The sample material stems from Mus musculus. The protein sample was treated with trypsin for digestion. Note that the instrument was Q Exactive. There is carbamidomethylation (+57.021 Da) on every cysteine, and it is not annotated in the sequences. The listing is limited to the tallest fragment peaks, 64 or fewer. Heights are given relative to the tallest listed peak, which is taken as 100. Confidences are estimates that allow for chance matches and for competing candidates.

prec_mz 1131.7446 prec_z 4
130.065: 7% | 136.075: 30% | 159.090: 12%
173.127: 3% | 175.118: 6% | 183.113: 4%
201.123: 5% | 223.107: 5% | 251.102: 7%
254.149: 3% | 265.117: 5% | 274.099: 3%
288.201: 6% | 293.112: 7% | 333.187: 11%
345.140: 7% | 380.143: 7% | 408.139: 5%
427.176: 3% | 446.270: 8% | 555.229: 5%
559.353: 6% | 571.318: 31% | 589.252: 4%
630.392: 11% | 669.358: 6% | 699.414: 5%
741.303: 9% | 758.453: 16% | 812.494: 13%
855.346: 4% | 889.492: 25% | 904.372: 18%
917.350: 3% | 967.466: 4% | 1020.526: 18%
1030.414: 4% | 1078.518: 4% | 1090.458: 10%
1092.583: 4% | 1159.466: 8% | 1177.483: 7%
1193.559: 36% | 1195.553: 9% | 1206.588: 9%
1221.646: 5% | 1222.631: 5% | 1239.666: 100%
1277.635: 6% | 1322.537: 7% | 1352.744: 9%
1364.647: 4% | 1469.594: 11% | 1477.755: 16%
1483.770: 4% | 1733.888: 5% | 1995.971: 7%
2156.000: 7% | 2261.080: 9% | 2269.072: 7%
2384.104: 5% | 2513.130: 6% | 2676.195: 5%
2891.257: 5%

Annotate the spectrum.
175.118 = y1 +R | 288.201 = y2 +L | 571.318 = y5 +PGE | 699.414 = y6 +K | 812.494 = y7 +L | 1239.666 = y11 | 1352.744 = y12 +I | 1483.770 = y13 +M | 1733.888 = y15 +SY | 1995.971 = y17 +FD | 2156.000 = y18 +C | 1078.518 = y18(2+) | 2269.072 = y19 +L | 2384.104 = y20 +D | 2513.130 = y21 +E | 2676.195 = y22 +Y | 427.176 = b4 | 555.229 = b5 +Q | 741.303 = b6 +W | 904.372 = b7 +Y | 1090.458 = b8 +W | 1177.483 = b9 +S | 589.252 = b9(2+) | 1469.594 = b11 +YE | 1221.646 = y11-18 | 1222.631 = y11-17 | 1159.466 = b9-18 | 1322.537 = b10-18 | 223.107 = internal SY-28 | 251.102 = internal SY | 265.117 = internal YT | 293.112 = internal YE | 380.143 = internal SYE | 408.139 = internal DYE | 669.358 = internal PTNDLK | 136.075 = imm. Y | 159.090 = imm. W

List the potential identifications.
TMGHQWYWSYEYTDYEDLCFDSYMIPTNDLKPGELR
Probability: 0.99

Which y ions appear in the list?
y1, y2, y5, y6, y7, y11, y12, y13, y15, y17, y18, y19, y20, y21 and y22.

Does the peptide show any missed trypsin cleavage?
None were missed.